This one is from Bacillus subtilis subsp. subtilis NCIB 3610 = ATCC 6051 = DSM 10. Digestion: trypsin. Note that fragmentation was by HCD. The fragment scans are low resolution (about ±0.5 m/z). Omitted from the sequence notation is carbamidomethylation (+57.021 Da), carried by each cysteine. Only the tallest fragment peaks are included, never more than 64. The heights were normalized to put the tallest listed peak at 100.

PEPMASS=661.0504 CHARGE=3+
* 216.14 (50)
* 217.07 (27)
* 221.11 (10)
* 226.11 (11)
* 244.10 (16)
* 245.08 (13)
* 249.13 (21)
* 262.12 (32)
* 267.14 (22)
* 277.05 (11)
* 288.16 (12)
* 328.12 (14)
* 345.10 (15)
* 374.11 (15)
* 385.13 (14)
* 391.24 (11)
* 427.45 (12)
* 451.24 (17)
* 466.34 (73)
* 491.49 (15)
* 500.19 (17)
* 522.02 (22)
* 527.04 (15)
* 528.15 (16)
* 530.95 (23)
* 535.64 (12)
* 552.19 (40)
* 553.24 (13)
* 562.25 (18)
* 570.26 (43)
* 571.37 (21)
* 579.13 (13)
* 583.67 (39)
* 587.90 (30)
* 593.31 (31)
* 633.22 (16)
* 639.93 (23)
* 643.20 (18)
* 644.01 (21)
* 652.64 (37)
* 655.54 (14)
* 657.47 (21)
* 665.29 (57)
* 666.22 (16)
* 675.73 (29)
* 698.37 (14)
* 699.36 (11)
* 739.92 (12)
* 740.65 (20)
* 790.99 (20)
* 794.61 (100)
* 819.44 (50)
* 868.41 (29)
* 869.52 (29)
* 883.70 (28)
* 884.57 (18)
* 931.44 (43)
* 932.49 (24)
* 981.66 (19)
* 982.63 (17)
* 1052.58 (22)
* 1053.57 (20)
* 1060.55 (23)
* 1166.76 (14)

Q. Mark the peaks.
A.
y4 374.11
y6 570.26
y7 698.37
y10 981.66
y10^2 491.49
y11 1052.58
y11^2 527.04
y12^2 583.67
y13^2 639.93
y14^2 675.73
y15^2 739.92
y17^2 819.44
y18^2 883.70
b2 216.14
b3 345.10
y6-18 552.19
b4-17 385.13
b3-17 or y10^3 328.12
y9 or b18^2 868.41
y6-18 M+1 553.24
y6 M+1 571.37

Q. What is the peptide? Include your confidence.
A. TNEGTEALLALGIKPVGAVK
Assignment confidence: near certain, 99%

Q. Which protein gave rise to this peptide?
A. Probable siderophore-binding lipoprotein YfiY (yfiY, O31567), residues 61 to 80.

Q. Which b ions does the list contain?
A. b2 and b3.

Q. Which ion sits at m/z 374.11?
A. What appears at m/z 374.11 is y4, namely the last 4 residues (GAVK), charge 1+.

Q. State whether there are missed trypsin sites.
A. No site was missed.